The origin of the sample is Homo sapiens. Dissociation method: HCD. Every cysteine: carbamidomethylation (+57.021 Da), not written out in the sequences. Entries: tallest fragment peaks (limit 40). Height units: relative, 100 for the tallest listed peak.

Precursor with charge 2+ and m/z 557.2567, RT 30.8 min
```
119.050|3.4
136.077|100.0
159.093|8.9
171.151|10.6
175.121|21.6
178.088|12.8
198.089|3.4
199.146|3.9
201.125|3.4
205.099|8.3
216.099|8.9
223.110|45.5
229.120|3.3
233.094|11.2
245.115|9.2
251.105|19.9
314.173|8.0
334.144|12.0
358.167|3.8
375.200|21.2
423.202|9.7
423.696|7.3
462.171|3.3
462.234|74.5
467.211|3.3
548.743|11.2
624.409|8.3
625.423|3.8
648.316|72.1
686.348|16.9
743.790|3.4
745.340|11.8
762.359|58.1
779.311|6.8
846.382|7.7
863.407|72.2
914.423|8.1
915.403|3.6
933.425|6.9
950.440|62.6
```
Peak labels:
175.121 y1 +R
375.200 y3 +AE
462.234 y4 +S
648.316 y5 +W
762.359 y6 +N
863.407 y7 +T
950.440 y8 +S
251.105 b2 +YS
745.340 y6-17
846.382 y7-17
423.202 y7-18^2+
423.696 y7-17^2+
467.211 y8-17^2+
233.094 b2-18
334.144 b3-18
223.110 a2
548.743 precursor-17^2+
198.089 int(TN-18)
216.099 int(TN)
136.077 immonium Y
159.093 immonium W
Interpretation: YSTNWSAER
Assignment confidence: very strong
Modified residues: none
Elemental formula: C48H68N14O17
Calculated monoisotopic mass: 1112.4887 Da
Share of listed intensity explained: 83%